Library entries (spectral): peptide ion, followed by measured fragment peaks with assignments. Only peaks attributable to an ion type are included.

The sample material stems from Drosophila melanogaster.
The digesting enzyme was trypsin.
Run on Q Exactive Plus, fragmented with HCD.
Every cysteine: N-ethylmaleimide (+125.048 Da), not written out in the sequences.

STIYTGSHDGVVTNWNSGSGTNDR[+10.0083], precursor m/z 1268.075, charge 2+
peak_mz=185.1273 | i=486 | assignment=y1
peak_mz=284.1607 | i=160 | assignment=b3-H2O
peak_mz=302.1710 | i=92 | assignment=b3
peak_mz=414.1979 | i=72 | assignment=y3
peak_mz=572.2664 | i=128 | assignment=y5
peak_mz=659.2971 | i=107 | assignment=y6
peak_mz=716.3211 | i=156 | assignment=y7
peak_mz=803.3517 | i=255 | assignment=y8
peak_mz=819.4003 | i=81 | assignment=a8
peak_mz=829.3832 | i=135 | assignment=b8-H2O
peak_mz=847.3920 | i=193 | assignment=b8
peak_mz=913.4064 | i=205 | assignment=y17(2+)
peak_mz=917.3928 | i=308 | assignment=y9
peak_mz=956.9263 | i=70 | assignment=y18(2+)
peak_mz=962.4210 | i=605 | assignment=b9
peak_mz=985.4332 | i=223 | assignment=y19(2+)
peak_mz=1019.4421 | i=107 | assignment=b10
peak_mz=1035.9602 | i=168 | assignment=y20(2+)
peak_mz=1036.4600 | i=349 | assignment=y20(2+) 13C
peak_mz=1090.5183 | i=89 | assignment=a11
peak_mz=1103.4741 | i=241 | assignment=y10
peak_mz=1117.4907 | i=348 | assignment=y21(2+)
peak_mz=1118.5056 | i=654 | assignment=b11
peak_mz=1259.0677 | i=1000 | assignment=p-H2O(2+)
peak_mz=1318.5615 | i=642 | assignment=y12
peak_mz=1417.6362 | i=441 | assignment=y13
peak_mz=1432.6691 | i=152 | assignment=b14
peak_mz=1573.7238 | i=571 | assignment=y15
peak_mz=1618.7544 | i=115 | assignment=b15
peak_mz=1671.7307 | i=81 | assignment=y16-NH3
peak_mz=1688.7524 | i=317 | assignment=y16
peak_mz=1732.7949 | i=103 | assignment=b16
peak_mz=1825.8059 | i=185 | assignment=y17
peak_mz=1969.8632 | i=152 | assignment=y19
peak_mz=2070.9109 | i=102 | assignment=y20
peak_mz=2351.0173 | i=141 | assignment=b23
Match confidence: 0.99